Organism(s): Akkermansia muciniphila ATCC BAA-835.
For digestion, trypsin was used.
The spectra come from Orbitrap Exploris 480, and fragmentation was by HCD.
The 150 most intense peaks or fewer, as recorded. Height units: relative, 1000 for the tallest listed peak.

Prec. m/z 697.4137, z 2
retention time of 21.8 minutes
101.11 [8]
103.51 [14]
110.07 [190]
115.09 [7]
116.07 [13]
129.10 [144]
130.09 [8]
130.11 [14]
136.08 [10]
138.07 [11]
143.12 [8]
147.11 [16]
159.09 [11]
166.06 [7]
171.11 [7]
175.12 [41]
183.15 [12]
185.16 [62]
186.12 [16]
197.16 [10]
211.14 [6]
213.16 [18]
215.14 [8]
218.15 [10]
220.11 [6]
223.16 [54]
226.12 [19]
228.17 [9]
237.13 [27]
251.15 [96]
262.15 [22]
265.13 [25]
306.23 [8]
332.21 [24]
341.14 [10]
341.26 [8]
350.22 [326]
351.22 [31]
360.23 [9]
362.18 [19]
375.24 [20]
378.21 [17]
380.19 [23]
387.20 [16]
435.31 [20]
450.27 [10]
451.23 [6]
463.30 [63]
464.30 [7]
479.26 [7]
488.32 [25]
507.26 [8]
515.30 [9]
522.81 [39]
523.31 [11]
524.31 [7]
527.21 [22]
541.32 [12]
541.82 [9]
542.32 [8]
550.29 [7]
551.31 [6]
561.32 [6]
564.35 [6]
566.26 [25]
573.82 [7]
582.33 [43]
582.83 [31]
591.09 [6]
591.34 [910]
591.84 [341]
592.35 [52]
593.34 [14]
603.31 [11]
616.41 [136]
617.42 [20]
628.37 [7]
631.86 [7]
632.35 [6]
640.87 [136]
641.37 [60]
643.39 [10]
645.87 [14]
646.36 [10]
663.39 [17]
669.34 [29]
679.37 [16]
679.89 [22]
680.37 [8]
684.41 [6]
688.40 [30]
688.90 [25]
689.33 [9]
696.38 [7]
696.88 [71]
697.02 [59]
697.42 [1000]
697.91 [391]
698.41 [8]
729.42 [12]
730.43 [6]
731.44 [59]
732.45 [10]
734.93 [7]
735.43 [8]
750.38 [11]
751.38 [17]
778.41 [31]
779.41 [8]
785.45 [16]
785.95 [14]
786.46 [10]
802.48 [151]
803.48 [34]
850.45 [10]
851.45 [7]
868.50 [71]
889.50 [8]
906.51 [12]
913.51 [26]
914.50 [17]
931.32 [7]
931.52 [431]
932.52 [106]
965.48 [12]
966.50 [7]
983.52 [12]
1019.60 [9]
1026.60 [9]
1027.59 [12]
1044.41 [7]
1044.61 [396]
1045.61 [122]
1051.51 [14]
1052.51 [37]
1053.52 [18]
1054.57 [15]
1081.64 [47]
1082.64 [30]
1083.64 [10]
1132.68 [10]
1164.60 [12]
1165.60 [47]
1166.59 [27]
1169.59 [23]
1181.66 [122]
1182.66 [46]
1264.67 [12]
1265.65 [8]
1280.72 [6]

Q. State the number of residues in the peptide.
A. 12 residues.

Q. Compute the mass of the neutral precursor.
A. The m/z less the proton mass (1.00728), all multiplied by 2, is 1392.813 Da.

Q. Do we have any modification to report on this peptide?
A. No.

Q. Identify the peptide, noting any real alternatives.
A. IVHLEADKLISR
Reliability: 99%

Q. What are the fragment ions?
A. 175.12 = y1 | 262.15 = y2 | 375.24 = y3 | 488.32 = y4 | 616.41 = y5 | 731.44 = y6 | 802.48 = y7 | 931.52 = y8 | 1044.61 = y9 | 522.81 = y9(2+) | 1181.66 = y10 | 591.34 = y10(2+) | 640.87 = y11(2+) | 213.16 = b2 | 350.22 = b3 | 463.30 = b4 | 663.39 = b6 | 778.41 = b7 | 906.51 = b8 | 1132.68 = b10 | 785.45 = y7-NH3 | 913.51 = y8-H2O | 1026.60 = y9-H2O | 582.33 = y10-H2O(2+) | 631.86 = y11-H2O(2+) | 332.21 = b3-H2O | 185.16 = a2 | 435.31 = a4 | 688.40 = precursor-H2O(2+) | 697.42 = precursor(2+) | 223.16 = HL-CO internal | 237.13 = VH internal | 251.15 = HL internal | 362.18 = HLE-H2O internal | 380.19 = HLE internal | 451.23 = HLEA internal | 479.26 = VHLE internal | 101.11 = immonium K | 110.07 = immonium H | 351.22 = b3 isotope | 464.30 = b4 isotope | 523.31 = y9(2+) isotope | 582.83 = y10-H2O(2+) isotope | 591.84 = y10(2+) isotope | 617.42 = y5 isotope | 641.37 = y11(2+) isotope | 688.90 = precursor-H2O(2+) isotope | 697.91 = precursor(2+) isotope | 698.41 = precursor(2+) 2nd isotope | 779.41 = b7 isotope | 786.46 = y7-NH3 isotope | 803.48 = y7 isotope | 932.52 = y8 isotope | 1045.61 = y9 isotope | 1182.66 = y10 isotope
Probable co-eluting peptide: KVISDVFGADAAAK, charge 2, m/z 696.38; its peaks: 147.11 = y1 | 218.15 = y2 | 228.17 = b2 | 341.26 = b3 | 360.23 = y4 | 603.31 = y7 | 750.38 = y8 | 1051.51 = y11